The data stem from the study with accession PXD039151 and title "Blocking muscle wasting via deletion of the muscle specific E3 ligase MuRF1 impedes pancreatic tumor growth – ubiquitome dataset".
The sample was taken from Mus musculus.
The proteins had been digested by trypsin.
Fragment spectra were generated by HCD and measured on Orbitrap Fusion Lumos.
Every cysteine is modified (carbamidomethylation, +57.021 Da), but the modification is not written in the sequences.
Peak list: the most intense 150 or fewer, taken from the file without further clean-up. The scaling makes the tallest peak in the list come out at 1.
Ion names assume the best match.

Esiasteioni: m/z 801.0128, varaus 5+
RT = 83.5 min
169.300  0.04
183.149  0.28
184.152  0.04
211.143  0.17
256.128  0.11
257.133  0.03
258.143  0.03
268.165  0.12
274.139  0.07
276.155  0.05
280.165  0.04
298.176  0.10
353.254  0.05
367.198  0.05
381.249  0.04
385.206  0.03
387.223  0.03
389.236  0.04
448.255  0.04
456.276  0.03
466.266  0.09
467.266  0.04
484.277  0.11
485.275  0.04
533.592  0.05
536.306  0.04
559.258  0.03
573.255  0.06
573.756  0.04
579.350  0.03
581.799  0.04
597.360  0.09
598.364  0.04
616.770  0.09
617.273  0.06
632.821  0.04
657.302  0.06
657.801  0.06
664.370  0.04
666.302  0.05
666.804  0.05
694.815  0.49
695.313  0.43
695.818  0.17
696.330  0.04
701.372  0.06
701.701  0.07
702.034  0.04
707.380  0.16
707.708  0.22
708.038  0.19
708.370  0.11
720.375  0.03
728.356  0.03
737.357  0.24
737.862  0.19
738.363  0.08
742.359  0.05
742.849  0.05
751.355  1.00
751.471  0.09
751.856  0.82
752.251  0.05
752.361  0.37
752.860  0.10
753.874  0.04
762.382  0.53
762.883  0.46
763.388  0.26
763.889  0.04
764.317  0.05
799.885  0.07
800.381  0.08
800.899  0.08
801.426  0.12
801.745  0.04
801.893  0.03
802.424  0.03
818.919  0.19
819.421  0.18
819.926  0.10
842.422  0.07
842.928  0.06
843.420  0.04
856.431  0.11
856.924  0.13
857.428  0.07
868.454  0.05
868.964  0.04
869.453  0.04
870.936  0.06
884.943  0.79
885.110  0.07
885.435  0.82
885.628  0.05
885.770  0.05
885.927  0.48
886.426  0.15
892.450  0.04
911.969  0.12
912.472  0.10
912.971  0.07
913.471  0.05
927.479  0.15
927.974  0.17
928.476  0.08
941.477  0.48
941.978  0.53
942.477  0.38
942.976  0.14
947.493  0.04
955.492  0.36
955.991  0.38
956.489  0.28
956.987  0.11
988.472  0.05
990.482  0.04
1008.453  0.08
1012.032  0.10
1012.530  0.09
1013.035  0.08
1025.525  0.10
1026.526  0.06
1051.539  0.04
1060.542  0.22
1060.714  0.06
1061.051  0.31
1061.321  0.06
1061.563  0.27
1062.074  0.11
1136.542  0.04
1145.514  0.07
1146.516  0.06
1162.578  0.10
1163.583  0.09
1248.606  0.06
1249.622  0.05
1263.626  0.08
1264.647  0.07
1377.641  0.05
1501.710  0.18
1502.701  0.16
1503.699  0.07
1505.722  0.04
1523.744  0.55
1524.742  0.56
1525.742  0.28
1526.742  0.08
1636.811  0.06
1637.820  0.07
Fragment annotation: 276.155: y2+ +EK; 389.236: y3+ +L; 536.306: y4+ +F; 664.370: y5+ +Q; 1025.525: y8+ +FDV; 1162.578: y9+ +H; 581.799: y9++; 1263.626: y10+ +T; 1523.744: y12+ +PY; 762.382: y12++; 1636.811: y13+ +I; 818.919: y13++; 868.454: y14++ +V; 911.969: y15++ +S; 955.492: y16++ +S; 1012.032: y17++ +L; 1060.542: y18++ +P; 707.380: y18+++; 764.317: b6+; 1008.453: b8+ +PF; 1145.514: b9+ +H; 573.255: b9++; 616.770: b10++ +S; 666.302: b11++ +V; 694.815: b12++ +G; 1501.710: b13+ +L; 751.355: b13++; 533.592: b14+++ +P; 856.431: b15++ +I; 884.943: b16++ +G; 941.477: b17++ +L; 258.143: y2-H2O+; 1505.722: y12-H2O+; 753.874: y12-NH3++; 1051.539: y18-H2O++; 657.302: b11-H2O++; 657.801: b11-NH3++; 742.359: b13-H2O++; 742.849: b13-NH3++; 183.149: internal-LP-CO; 211.143: internal-LP; 256.128: internal-SSV-H2O; 268.165: internal-GLP; 274.139: internal-SSV; 280.165: internal-PLS-H2O; 298.176: internal-PLS; 381.249: internal-GLPI; 385.206: internal-PLSS; 387.223: internal-LSSV; 484.277: internal-PLSSV; 597.360: internal-PLSSVI; 184.152: internal-LP-CO isotope; 257.133: internal-SSV-H2O isotope; 573.756: b9++ isotope; 598.364: internal-PLSSVI isotope; 617.273: b10++ isotope; 666.804: b11++ isotope; 695.313: b12++ isotope; 695.818: b12++ 2nd isotope; 751.856: b13++ isotope; 752.361: b13++ 2nd isotope; 752.860: b13++ 3rd isotope; 762.883: y12++ isotope; 763.388: y12++ 2nd isotope; 763.889: y12++ 3rd isotope; 819.421: y13++ isotope; 819.926: y13++ 2nd isotope; 912.472: y15++ isotope; 912.971: y15++ 2nd isotope; 913.471: y15++ 3rd isotope; 941.978: b17++ isotope; 942.477: b17++ 2nd isotope; 942.976: b17++ 3rd isotope; 955.991: y16++ isotope; 956.489: y16++ 2nd isotope; 956.987: y16++ 3rd isotope; 1012.530: y17++ isotope; 1013.035: y17++ 2nd isotope; 1026.526: y8+ isotope; 1061.051: y18++ isotope; 1146.516: b9+ isotope; 1163.583: y9+ isotope; 1502.701: b13+ isotope; 1503.699: b13+ 2nd isotope; 1524.742: y12+ isotope; 1525.742: y12+ 2nd isotope; 1526.742: y12+ 3rd isotope; 1637.820: y13+ isotope
Peptide matches:
1. YRGEEEPFHSVGLPIGLPLSSVIPYTHFDVQFLEK | 99%
Modifications: none; Mass error: -3.4 ppm; Intensity explained: 72%; Backbone bonds with an ion: 24 of 34; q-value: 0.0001; Protein match: Myomesin 2 (Myom2, Q14BI5); Order not shown by the fragments: Y1-E6, P7-F8, P24-Y25, F28-V30, E34-K35